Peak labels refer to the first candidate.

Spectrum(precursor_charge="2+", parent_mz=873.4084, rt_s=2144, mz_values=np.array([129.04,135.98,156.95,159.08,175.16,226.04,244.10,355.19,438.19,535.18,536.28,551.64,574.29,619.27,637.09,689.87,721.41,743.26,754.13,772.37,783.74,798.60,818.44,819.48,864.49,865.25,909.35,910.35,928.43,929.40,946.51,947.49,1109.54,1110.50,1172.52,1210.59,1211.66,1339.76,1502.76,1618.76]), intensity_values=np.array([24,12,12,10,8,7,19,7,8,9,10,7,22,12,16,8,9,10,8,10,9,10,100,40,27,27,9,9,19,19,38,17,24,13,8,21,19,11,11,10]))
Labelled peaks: immonium Y 135.98; y1 175.16; b2-H2O 226.04; b2 244.10; b4 536.28; y5 574.29; b5-H2O 619.27; y6 721.41; a6 772.37; y7 818.44; y7 13C 819.48; parent-H2O^2 864.49; parent-NH3^2 865.25; b7-H2O 910.35; b7 928.43; y8 946.51; y8 13C 947.49; y9 1109.54; y9 13C 1110.50; b9 1172.52; y10 1210.59; y10 13C 1211.66; y11 1339.76; y12 1502.76
Leading candidate: KDYETYQPFPNSTR (prob. 99%)
Modified residues: none
Error: -2.0 ppm
Matched intensity: 74%
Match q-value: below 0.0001
Protein match: Catenin delta-2 (Ctnnd2, O35927)
Position in protein: 1174-1187
Protein's organism: Mus musculus
Measured neutral mass: 1744.802 Da

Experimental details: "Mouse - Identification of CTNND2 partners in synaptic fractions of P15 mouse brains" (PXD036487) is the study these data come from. Species of origin: Mus musculus. The sample was digested using trypsin. Fragmentation was carried out by HCD, with Orbitrap Fusion as the instrument. Low-resolution MS/MS; allow 0.5 m/z on fragment masses.